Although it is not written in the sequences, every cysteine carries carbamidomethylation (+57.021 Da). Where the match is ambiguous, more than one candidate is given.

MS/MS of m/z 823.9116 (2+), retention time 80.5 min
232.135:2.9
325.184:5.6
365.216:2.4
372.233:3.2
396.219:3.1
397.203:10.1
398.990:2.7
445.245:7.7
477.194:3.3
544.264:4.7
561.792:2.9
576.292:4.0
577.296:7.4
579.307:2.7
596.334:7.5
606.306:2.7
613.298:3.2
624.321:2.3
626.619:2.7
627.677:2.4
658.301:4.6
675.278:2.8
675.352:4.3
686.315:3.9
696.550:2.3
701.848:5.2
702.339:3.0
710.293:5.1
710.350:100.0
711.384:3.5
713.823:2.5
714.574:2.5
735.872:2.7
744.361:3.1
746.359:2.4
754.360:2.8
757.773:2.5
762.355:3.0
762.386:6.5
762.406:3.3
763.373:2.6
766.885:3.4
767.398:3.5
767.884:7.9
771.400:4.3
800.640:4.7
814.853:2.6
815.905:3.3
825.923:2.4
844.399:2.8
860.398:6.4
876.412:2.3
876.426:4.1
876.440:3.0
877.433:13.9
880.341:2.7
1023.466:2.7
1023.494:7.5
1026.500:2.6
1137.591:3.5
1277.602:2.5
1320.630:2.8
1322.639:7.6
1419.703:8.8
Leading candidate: NLPADLFNSVMNVGR [99%]
Intensity explained: 56%
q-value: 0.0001
Termini: one end was not made by the enzyme
Order taken from the database: D5-L6, N12-V13, G14-R15
What each peak is: y13++ = 710.350 | int(LPAD) = 397.203 | y13+ = 1419.703 | y4+ = 445.245 | y12+ = 1322.639 | a6+ = 596.334 | y9+ = 1023.494 | y7+ = 762.386 | b3+ = 325.184 | y13-NH3++ = 701.848 | y6+ = 675.352 | b7+ = 771.400 | y5+ = 576.292 | y14++ = 766.885 | b4+ = 396.219 | y7-H2O+ = 744.361 | y8+ = 876.440 | y2+ = 232.135 | b7-NH3+ = 754.360 | b6+ = 624.321

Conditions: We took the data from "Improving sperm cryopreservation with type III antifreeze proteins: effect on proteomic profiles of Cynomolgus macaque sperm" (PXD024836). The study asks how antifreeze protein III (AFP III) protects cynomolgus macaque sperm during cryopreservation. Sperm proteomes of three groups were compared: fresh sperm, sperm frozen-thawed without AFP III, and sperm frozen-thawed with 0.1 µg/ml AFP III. Sample conditions: organism: Macaca fascicularis; material: sperm. The enzyme used for digestion was trypsin. Spectrometer: timsTOF Pro.